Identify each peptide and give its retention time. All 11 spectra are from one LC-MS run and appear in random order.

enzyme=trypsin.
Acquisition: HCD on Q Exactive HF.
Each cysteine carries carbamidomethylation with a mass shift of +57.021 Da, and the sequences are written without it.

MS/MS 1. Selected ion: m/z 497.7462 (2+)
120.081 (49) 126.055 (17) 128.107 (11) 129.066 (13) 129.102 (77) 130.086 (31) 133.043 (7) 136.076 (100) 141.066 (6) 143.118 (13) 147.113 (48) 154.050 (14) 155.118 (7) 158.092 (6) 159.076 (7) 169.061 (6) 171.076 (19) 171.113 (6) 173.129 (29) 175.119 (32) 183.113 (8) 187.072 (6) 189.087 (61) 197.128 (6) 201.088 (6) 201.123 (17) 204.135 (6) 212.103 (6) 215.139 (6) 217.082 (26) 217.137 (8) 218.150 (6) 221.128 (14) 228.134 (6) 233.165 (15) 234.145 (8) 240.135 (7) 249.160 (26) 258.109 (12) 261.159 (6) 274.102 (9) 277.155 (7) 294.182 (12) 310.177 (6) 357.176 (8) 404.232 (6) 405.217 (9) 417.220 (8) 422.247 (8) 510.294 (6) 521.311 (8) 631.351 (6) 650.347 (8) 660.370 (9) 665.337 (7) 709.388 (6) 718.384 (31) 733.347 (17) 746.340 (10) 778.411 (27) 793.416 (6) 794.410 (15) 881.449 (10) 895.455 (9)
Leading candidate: SEGAEVQFK - confident
Fragment ions: 129.102 (y1-H2O), 189.087 (a2), 120.081 (imm(F)), 147.113 (y1), 130.086 (y1-NH3), 778.411 (y7), 217.082 (b2), 258.109 (int(EGA)), 294.182 (y2), 274.102 (b3), 405.217 (y3-NH3), 650.347 (y5), 357.176 (int(EVQ)), 521.311 (y4), 422.247 (y3), 277.155 (y2-NH3), 404.232 (y3-H2O), 261.159 (y4²⁺)
Recorded at 17.4 min

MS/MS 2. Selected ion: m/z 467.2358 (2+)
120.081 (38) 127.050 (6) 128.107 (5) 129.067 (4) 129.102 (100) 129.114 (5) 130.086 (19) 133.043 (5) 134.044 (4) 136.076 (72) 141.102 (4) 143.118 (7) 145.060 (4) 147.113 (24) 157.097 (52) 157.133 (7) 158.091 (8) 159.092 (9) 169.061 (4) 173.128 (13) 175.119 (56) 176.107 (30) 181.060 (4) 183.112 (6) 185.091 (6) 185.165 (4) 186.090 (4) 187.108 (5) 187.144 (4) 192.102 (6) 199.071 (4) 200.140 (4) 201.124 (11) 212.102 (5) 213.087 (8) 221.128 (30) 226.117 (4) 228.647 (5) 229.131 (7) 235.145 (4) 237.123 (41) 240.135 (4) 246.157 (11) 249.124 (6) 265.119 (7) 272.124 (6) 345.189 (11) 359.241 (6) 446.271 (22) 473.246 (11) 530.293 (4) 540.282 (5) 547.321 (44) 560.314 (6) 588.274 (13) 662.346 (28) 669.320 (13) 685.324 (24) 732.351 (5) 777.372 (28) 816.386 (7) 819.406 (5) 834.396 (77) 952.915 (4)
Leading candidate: VGDDTSLAR - confident
Fragment ions: 129.102 (a2), 834.396 (y8), 175.119 (y1), 157.097 (b2), 547.321 (y5), 662.346 (y6), 777.372 (y7), 446.271 (y4), 173.128 (int(SL-CO)), 201.124 (int(SL)), 246.157 (y2), 158.091 (y1-NH3), 816.386 (y8-H2O), 229.131 (y2-NH3), 359.241 (y3), 272.124 (b3), 183.112 (int(SL-H2O)), 129.114 (imm(R)), 530.293 (y5-NH3)
Recorded at 13.9 min

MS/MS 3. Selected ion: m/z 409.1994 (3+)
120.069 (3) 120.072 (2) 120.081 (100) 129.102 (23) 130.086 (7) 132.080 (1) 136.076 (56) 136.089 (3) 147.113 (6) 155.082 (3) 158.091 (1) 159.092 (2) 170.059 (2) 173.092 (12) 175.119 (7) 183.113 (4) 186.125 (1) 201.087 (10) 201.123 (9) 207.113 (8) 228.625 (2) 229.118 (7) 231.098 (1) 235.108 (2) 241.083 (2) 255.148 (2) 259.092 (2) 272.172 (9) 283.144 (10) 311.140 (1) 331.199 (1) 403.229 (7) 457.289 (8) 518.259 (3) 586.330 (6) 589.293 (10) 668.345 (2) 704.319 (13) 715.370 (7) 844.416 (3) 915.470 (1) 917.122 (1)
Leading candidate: FYAEEEGKPR - confident
Fragment ions: 120.081 (imm(F)), 136.076 (imm(Y)), 173.092 (int(AE-CO)), 283.144 (a2), 201.087 (int(AE)), 272.172 (y2), 207.113 (int(YA-CO)), 457.289 (y4), 175.119 (y1), 715.370 (y6), 586.330 (y5), 844.416 (y7), 235.108 (int(YA)), 259.092 (int(EE)), 255.148 (y2-NH3), 241.083 (int(EE-H2O)), 186.125 (int(GK)), 231.098 (int(EE-CO)), 311.140 (b2), 158.091 (y1-NH3)
Recorded at 13.8 min

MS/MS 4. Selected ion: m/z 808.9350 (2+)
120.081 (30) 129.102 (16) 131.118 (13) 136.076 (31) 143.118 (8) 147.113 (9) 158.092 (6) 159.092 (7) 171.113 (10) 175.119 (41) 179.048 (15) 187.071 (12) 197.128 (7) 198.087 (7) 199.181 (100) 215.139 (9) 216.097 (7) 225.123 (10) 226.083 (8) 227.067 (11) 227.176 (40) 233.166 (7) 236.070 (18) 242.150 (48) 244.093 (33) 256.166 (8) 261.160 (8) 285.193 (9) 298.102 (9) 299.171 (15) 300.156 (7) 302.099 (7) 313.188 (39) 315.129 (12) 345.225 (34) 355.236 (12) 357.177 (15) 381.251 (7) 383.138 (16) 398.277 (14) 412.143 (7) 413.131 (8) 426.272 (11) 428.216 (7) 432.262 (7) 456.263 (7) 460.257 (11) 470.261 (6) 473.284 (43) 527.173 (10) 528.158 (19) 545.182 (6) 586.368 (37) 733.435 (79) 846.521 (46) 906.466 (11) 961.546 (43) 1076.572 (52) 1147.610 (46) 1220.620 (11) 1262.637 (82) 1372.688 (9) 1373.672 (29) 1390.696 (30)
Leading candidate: ILQDADDIFIQGLR - confident
Fragment ions: 199.181 (a2), 1262.637 (y11), 733.435 (y6), 1076.572 (y9), 242.150 (int(LQ)), 1147.610 (y10), 846.521 (y7), 961.546 (y8), 473.284 (y4), 175.119 (y1), 227.176 (b2), 586.368 (y5), 345.225 (y3), 244.093 (int(QD)), 1390.696 (y12), 120.081 (imm(F)), 1373.672 (y12-NH3), 357.177 (int(LQD)), 299.171 (int(IQG)), 355.236 (b3), 315.129 (int(QDA)), 187.071 (int(DA)), 171.113 (int(GL)), 1372.688 (y12-H2O), 143.118 (int(GL-CO)), 261.160 (int(IF)), 216.097 (int(QD-CO)), 233.166 (int(IF-CO)), 302.099 (int(DAD)), 428.216 (int(LQDA)), 158.092 (y1-NH3), 470.261 (b4)
Recorded at 39.6 min

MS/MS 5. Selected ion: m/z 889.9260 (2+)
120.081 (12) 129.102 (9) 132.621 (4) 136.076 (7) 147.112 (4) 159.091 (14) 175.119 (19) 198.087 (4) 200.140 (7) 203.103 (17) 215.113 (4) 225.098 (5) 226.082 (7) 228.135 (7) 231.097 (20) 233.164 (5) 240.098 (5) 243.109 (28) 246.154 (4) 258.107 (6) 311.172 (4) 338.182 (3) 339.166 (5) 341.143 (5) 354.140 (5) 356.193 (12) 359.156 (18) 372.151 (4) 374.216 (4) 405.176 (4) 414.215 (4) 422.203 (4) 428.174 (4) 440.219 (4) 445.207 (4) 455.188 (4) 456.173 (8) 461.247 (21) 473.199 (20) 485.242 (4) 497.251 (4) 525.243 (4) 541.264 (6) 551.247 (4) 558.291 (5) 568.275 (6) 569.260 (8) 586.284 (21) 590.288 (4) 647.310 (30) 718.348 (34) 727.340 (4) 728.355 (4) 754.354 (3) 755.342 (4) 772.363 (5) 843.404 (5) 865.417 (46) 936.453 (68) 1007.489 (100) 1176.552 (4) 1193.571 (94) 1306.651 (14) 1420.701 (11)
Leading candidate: TEQNLWAAFAGESQAR - confident
Fragment ions: 1007.489 (y10), 1193.571 (y11), 936.453 (y9), 865.417 (y8), 718.348 (y7), 647.310 (y6), 243.109 (int(QN)), 461.247 (y4), 586.284 (b5), 231.097 (b2), 473.199 (b4), 175.119 (y1), 359.156 (b3), 203.103 (a2), 159.091 (imm(W)), 1306.651 (y12), 356.193 (int(QNL)), 120.081 (imm(F)), 1420.701 (y13), 456.173 (b4-NH3), 569.260 (b5-NH3), 228.135 (int(NL)), 200.140 (int(NL-CO)), 568.275 (b5-H2O), 258.107 (int(EQ)), 354.140 (int(EQN-H2O)), 558.291 (a5), 240.098 (int(EQ-H2O)), 341.143 (b3-H2O), 843.404 (b7), 772.363 (b6), 246.154 (y2), 372.151 (int(EQN)), 590.288 (y5), 445.207 (a4), 374.216 (y3), 755.342 (b6-NH3), 215.113 (int(QN-CO)), 455.188 (b4-H2O), 1176.552 (y11-NH3), 414.215 (int(NLW)), 405.176 (int(FAGE)), 754.354 (b6-H2O)
Recorded at 37.4 min

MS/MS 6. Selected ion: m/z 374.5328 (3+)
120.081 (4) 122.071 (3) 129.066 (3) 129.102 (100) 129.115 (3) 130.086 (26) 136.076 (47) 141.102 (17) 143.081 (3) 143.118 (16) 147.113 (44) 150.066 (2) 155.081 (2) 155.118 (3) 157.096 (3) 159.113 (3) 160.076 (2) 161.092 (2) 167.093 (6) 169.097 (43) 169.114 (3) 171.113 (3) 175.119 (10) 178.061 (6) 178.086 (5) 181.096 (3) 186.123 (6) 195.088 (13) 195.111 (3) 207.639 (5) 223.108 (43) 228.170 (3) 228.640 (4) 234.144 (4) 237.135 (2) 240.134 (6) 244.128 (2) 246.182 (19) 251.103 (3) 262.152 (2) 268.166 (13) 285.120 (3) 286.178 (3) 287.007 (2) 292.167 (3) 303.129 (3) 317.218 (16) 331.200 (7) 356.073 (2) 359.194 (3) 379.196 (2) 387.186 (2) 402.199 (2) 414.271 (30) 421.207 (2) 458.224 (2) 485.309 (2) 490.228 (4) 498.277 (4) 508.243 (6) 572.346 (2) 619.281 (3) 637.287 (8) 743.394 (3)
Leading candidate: SYKEEAPAVK - confident
Fragment ions: 129.102 (y1-H2O), 136.076 (imm(Y)), 147.113 (y1), 223.108 (a2), 169.097 (int(AP)), 414.271 (y4), 130.086 (y1-NH3), 246.182 (y2), 141.102 (int(AP-CO)), 143.118 (int(AV-CO)), 317.218 (y3), 268.166 (int(PAV)), 637.287 (b5), 508.243 (b4), 240.134 (int(APA)), 207.639 (y4²⁺), 490.228 (b4-H2O), 228.170 (y2-H2O), 292.167 (int(YK)), 181.096 (b3-H2O²⁺), 743.394 (y7), 171.113 (int(AV)), 251.103 (b2), 159.113 (y3²⁺), 619.281 (b5-H2O), 458.224 (int(KEEA)), 387.186 (int(KEE)), 421.207 (int(YKE)), 485.309 (y5), 379.196 (b3)
Recorded at 12.6 min

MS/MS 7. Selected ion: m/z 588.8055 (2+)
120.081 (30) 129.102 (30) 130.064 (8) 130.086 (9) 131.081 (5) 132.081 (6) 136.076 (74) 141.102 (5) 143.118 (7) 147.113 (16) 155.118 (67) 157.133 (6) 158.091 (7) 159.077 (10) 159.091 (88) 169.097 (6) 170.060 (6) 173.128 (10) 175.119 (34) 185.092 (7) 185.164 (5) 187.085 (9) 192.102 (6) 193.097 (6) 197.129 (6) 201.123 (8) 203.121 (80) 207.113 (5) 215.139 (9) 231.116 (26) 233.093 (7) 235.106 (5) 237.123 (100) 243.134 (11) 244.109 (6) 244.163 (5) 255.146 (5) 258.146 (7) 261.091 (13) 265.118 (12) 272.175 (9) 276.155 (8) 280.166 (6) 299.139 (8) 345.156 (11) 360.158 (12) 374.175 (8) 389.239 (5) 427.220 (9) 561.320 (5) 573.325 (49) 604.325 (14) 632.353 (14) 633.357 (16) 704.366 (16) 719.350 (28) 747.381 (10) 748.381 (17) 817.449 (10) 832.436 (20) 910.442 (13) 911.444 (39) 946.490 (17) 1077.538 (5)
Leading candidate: VMELMPSIEK - confident
Fragment ions: 203.121 (a2), 573.325 (y5), 129.102 (y1-H2O), 231.116 (b2), 946.490 (y8), 704.366 (y6), 147.113 (y1), 360.158 (b3), 817.449 (y7), 427.220 (int(PSIE)), 130.086 (y1-NH3), 374.175 (int(MEL)), 276.155 (y2), 258.146 (y2-H2O), 389.239 (y3), 1077.538 (y9)
Recorded at 31.5 min

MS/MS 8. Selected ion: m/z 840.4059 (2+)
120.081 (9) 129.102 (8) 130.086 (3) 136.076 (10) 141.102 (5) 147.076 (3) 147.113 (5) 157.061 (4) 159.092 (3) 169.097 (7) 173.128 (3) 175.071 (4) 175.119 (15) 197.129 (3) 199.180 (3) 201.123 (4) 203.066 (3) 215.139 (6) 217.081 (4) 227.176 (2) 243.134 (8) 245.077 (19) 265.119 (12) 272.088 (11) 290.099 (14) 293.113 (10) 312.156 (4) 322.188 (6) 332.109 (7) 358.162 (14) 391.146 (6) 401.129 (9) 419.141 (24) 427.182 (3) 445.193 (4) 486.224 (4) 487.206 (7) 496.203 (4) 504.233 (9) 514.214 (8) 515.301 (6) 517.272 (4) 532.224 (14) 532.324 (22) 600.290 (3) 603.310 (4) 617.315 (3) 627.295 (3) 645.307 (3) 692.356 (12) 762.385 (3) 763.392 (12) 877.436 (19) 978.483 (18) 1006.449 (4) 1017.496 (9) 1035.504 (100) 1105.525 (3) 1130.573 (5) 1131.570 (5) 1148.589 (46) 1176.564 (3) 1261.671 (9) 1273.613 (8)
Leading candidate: SSDELLGTNACPIFR - confident
Fragment ions: 1035.504 (y9), 1148.589 (y10), 419.141 (b4), 532.324 (y4), 245.077 (int(DE)), 877.436 (y7), 978.483 (y8), 175.119 (y1), 358.162 (int(DEL)), 290.099 (b3), 532.224 (b5), 763.392 (y6), 692.356 (y5), 272.088 (b3-H2O), 1261.671 (y11), 401.129 (b4-H2O), 504.233 (a5), 120.081 (imm(F)), 1017.496 (y9-H2O), 514.214 (b5-H2O), 243.134 (int(EL)), 332.109 (int(SDE)), 391.146 (a4), 322.188 (y2), 515.301 (y4-NH3), 215.139 (int(EL-CO)), 1131.570 (y10-NH3), 1130.573 (y10-H2O), 175.071 (b2), 445.193 (int(SDEL)), 157.061 (b2-H2O), 217.081 (int(DE-CO)), 199.180 (int(LL-CO)), 203.066 (int(SD)), 627.295 (b6-H2O), 645.307 (b6), 147.076 (a2), 617.315 (a6), 227.176 (int(LL))
Recorded at 33.6 min

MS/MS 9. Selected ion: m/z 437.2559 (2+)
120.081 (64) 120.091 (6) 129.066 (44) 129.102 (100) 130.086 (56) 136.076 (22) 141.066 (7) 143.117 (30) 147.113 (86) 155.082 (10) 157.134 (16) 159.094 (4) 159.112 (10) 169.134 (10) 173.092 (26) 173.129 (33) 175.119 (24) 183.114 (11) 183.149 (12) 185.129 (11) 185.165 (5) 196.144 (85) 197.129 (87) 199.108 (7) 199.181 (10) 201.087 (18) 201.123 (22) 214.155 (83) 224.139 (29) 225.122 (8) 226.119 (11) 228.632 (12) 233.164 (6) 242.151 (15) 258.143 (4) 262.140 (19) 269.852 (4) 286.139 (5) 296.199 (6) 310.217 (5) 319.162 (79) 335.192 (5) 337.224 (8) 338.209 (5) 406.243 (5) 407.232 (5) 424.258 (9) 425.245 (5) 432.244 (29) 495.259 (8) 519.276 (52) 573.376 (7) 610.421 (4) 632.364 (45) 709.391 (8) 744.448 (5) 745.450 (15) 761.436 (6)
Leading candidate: QILSIGDK - confident
Fragment ions: 129.102 (y1-H2O), 147.113 (y1), 214.155 (a2), 319.162 (y3), 130.086 (y1-NH3), 519.276 (y5), 632.364 (y6), 173.129 (int(LS-CO)), 224.139 (b2-H2O), 432.244 (y4), 201.123 (int(LS)), 262.140 (y2), 745.450 (y7), 242.151 (b2), 183.114 (int(LS-H2O)), 424.258 (b4-H2O), 709.391 (b7-H2O), 337.224 (b3-H2O), 225.122 (b2-NH3), 425.245 (b4-NH3), 286.139 (int(IGD)), 338.209 (b3-NH3), 258.143 (int(SIG))
Recorded at 22.7 min

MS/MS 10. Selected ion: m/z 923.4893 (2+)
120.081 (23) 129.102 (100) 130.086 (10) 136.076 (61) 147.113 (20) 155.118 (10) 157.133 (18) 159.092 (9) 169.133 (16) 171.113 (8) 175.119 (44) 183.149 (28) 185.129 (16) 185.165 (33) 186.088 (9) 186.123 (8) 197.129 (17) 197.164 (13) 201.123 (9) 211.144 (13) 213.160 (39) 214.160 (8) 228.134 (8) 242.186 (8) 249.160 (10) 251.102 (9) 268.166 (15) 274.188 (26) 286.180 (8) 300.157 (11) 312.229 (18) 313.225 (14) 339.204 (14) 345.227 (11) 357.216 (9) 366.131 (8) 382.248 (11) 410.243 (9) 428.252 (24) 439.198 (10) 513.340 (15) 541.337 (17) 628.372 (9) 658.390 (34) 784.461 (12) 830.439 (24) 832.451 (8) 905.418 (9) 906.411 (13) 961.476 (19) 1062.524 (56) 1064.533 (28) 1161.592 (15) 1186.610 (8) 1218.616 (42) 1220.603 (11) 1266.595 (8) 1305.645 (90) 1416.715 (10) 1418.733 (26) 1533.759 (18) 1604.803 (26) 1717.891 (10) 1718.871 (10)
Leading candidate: KLADISGVTMGDALEVAR - confident
Fragment ions: 1305.645 (y13), 1062.524 (y10), 175.119 (y1), 1218.616 (y12), 658.390 (y6), 1604.803 (y16), 1418.733 (y14), 830.439 (y8), 428.252 (b4), 961.476 (y9), 1533.759 (y15), 157.133 (int(LA-CO)), 541.337 (b5), 185.129 (int(LA)), 1161.592 (y11), 513.340 (a5), 313.225 (b3), 784.461 (b8), 345.227 (y3), 300.157 (int(LAD)), 1717.891 (y17), 410.243 (b4-H2O), 201.123 (int(IS)), 628.372 (b6), 357.216 (int(ISGV)), 242.186 (b2), 171.113 (int(VA))
Recorded at 33.7 min

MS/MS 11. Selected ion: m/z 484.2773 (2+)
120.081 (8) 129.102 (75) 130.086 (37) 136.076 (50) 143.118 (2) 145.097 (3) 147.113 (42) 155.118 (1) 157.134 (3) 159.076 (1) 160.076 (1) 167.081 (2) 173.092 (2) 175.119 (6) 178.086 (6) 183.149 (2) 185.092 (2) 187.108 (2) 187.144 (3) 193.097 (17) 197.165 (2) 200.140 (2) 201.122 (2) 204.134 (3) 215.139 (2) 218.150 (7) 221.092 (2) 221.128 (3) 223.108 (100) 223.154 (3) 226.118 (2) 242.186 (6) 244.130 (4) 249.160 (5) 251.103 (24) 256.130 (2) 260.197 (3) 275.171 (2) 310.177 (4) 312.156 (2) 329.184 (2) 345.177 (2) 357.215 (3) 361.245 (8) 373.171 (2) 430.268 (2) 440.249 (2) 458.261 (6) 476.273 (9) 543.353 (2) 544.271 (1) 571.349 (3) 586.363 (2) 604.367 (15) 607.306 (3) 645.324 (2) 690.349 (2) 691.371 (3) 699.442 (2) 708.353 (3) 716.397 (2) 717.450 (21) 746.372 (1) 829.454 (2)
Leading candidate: SYLKDTLK - confident
Fragment ions: 223.108 (a2), 129.102 (y1-H2O), 136.076 (imm(Y)), 147.113 (y1), 130.086 (y1-NH3), 251.103 (b2), 717.450 (y6), 604.367 (y5), 476.273 (y4), 361.245 (y3), 242.186 (y2-H2O), 458.261 (y4-H2O), 244.130 (int(KD)), 260.197 (y2), 187.144 (int(TL-CO)), 708.353 (b6), 607.306 (b5), 357.215 (int(LKD)), 690.349 (b6-H2O), 215.139 (int(TL)), 345.177 (int(KDT)), 699.442 (y6-H2O)
Recorded at 17.4 min